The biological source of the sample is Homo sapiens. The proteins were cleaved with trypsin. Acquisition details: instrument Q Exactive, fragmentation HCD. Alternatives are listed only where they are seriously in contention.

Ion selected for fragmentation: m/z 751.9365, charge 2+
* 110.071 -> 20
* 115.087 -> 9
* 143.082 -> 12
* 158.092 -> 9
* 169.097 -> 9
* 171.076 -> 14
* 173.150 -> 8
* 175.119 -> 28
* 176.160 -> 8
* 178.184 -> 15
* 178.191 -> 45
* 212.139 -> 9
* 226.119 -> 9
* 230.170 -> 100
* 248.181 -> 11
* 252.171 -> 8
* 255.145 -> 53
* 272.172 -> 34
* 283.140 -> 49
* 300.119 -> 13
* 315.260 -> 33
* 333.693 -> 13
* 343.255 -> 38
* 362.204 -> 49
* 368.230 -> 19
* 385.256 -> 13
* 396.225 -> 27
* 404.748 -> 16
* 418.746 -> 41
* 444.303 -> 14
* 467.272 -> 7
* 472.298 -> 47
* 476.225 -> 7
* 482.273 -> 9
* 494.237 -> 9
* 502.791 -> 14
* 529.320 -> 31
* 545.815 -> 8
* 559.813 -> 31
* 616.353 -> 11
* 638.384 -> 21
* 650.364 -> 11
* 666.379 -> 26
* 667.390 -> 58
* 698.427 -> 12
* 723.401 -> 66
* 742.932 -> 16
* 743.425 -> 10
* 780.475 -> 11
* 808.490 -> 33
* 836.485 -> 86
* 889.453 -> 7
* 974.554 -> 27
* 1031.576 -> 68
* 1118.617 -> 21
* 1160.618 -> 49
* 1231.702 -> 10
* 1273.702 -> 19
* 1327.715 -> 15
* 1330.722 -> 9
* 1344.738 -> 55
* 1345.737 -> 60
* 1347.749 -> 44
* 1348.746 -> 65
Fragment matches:
mz,ion
175.119,y1 +R
272.172,y2 +P
385.256,y3 +L
667.390,y6 +PAN
780.475,y7 +L
974.554,y9 +HG
1031.576,y10 +G
1160.618,y11 +E
343.255,b1 +[TMT6plex]-L
472.298,b2 +E
529.320,b3 +G
666.379,b4 +H
723.401,b5 +G
836.485,b6 +L
418.746,b6²⁺
467.272,b7²⁺ +P
502.791,b8²⁺ +A
1118.617,b9 +N
559.813,b9²⁺
1231.702,b10 +L
616.353,b10²⁺
158.092,y1-NH3
255.145,y2-NH3
368.230,y3-NH3
482.273,y4-NH3
650.364,y6-NH3
315.260,a1
444.303,a2
638.384,a4
808.490,a6
742.932,prec-H2O²⁺
743.425,prec-NH3²⁺
169.097,int PA
283.140,int PAN
396.225,int LPAN
110.071,imm H
230.170,tag ion
Proposed peptide: [TMT6plex]-LEGHGLPANLPR [confident]
Mods: a TMT 6/10/11-plex tag on the N-terminus | Molecular formula: C64[13C]4H112N19[15N]O18 | Theoretical neutral mass: 1501.8568 Da | Intensity explained: 68% | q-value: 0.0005 | Protein: EH domain-containing protein 2 (EHD2, Q9NZN4) | Protein positions: 517-528 | Protein's organism: Homo sapiens | Residues whose order the peaks leave open: none